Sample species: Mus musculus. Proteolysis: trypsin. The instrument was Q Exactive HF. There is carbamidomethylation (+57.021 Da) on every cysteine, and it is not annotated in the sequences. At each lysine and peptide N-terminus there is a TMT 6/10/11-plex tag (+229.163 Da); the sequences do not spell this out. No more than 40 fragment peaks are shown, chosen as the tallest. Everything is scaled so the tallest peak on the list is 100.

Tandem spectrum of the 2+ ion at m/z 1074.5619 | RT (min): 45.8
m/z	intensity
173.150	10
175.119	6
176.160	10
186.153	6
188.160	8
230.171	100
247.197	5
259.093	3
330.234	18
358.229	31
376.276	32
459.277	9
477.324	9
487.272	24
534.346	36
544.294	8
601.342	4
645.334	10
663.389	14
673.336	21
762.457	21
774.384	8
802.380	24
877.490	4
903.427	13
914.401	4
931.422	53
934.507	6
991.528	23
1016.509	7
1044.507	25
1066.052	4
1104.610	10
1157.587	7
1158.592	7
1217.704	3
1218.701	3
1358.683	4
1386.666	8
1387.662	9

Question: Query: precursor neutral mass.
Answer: 2147.109 Da, from (m/z − 1.00728) × 2.

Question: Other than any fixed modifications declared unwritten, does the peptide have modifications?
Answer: No, none to report.

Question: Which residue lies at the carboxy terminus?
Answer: Lysine, written K.

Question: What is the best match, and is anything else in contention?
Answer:
#1 QEGEEEIIGGDVEGTK (prob. 99%)

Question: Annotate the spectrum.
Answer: 230.171 cleaved tag; 931.422 b6; 534.346 y3; 376.276 y1; 358.229 b1; 1044.507 b7; 802.380 b5; 487.272 b2; 991.528 y8; 762.457 y5; 673.336 b4; 330.234 a1; 663.389 y4; 903.427 a6; 1104.610 y9; 477.324 y2; 1387.662 b11 iso1; 459.277 a2; 774.384 a5; 1386.666 b11; 544.294 b3; 1158.592 b8 iso1; 1016.509 a7; 1157.587 b8; 934.507 y7; 914.401 b6-NH3; 1066.052 parent-NH3++; 877.490 y6; 1218.701 y10 iso1; 259.093 int EE; 1217.704 y10